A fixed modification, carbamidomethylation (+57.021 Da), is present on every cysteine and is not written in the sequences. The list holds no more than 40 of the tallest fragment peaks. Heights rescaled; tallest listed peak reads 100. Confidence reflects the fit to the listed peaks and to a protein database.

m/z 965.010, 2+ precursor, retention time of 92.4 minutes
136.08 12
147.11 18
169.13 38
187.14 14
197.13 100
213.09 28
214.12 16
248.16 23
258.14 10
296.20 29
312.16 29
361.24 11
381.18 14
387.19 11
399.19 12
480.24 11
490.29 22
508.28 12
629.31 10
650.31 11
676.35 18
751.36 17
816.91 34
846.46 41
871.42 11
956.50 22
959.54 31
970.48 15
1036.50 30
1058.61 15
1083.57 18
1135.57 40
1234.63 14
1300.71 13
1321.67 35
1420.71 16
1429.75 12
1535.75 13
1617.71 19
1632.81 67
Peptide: KEELENQVIGLADELTK
Certainty: confident
Other contenders: -
PTMs: none | Backbone bonds with an ion: 12 of 16 | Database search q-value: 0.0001 | Protein's organism: Giardia intestinalis | Measured neutral mass: 1928.005 Da
Peaks accounted for:
147.11: y1
248.16: y2
361.24: y3
490.29: y4
676.35: y6
846.46: y8
959.54: y9
1058.61: y10
1300.71: y12
1429.75: y13
258.14: b2
387.19: b3
629.31: b5
871.42: b7
970.48: b8
1083.57: b9
956.50: prec-NH3^2+

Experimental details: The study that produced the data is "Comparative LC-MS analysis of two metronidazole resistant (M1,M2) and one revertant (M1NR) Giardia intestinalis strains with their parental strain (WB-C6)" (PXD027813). The sample analysed here came from Giardia lamblia ATCC 50803. Proteins were cut into peptides with trypsin. Acquisition details: instrument Q Exactive Plus, fragmentation HCD.